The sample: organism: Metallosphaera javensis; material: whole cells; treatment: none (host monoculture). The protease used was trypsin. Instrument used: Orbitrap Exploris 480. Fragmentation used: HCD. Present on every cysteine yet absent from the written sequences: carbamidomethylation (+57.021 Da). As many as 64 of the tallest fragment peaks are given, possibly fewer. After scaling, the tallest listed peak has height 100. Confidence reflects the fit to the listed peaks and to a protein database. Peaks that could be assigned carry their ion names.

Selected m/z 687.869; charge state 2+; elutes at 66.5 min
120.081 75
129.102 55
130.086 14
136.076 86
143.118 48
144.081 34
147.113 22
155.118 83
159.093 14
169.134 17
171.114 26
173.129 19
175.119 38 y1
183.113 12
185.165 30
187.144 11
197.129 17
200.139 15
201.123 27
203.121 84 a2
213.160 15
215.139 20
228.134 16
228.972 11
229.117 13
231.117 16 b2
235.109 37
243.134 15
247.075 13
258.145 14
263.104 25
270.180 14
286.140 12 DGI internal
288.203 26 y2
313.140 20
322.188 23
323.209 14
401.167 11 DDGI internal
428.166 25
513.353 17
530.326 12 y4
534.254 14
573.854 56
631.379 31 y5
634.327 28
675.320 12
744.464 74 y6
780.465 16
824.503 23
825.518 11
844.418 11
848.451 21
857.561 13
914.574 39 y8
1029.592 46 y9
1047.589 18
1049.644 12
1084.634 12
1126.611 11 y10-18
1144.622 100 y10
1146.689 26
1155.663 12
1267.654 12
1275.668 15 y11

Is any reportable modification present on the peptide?
No, there is none to report.

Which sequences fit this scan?
VMDDGILTLEIR
Estimated confidence: secure, 99%
Runners-up: -

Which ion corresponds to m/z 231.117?
That peak, m/z 231.117, is b2: the first 2 residues (VM), charge 1+.